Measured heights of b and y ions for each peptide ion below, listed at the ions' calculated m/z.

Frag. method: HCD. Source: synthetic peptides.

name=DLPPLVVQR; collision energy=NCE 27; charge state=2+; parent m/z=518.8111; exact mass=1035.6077
175.119 (0.3) y1
229.118 (2.6) b2
303.178 (0.2) y2
307.703 (0.1) y5^2
326.171 (0.7) b3
356.229 (4.9) y6^2
402.246 (0.9) y3
404.756 (100.0) y7^2
423.224 (0.1) b4
501.314 (0.9) y4
536.308 (0.1) b5
614.398 (0.8) y5
635.376 (0.1) b6
711.451 (8.1) y6
734.445 (0.1) b7
808.504 (6.5) y7
$$$$

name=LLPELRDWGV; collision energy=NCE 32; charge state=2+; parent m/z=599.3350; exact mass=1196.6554
118.086 (4.0) y1
175.108 (3.5) y2
227.175 (9.2) b2
324.228 (0.6) b3
361.187 (1.8) y3
486.251 (100.0) y8^2
542.793 (1.5) y9^2
632.315 (4.8) y5
745.399 (28.4) y6
874.442 (22.9) y7
971.495 (73.7) y8
1023.562 (0.7) b8
$$$$

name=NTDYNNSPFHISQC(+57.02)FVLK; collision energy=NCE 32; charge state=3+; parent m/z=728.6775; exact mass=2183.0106
147.113 (84.9) y1
216.098 (100.0) b2
260.197 (74.3) y2
331.125 (23.7) b3
359.265 (13.2) y3
566.303 (38.4) y9^2
666.364 (14.0) y5
688.363 (68.9) y11^2
731.879 (30.0) y12^2
788.901 (22.5) y13^2
794.423 (30.2) y6
845.922 (58.6) y14^2
881.455 (70.0) y7
927.454 (55.2) y15^2
984.967 (70.6) y16^2
994.539 (43.5) y8
1019.460 (12.5) b17^2
1131.598 (32.0) y9
1375.719 (21.4) y11
$$$$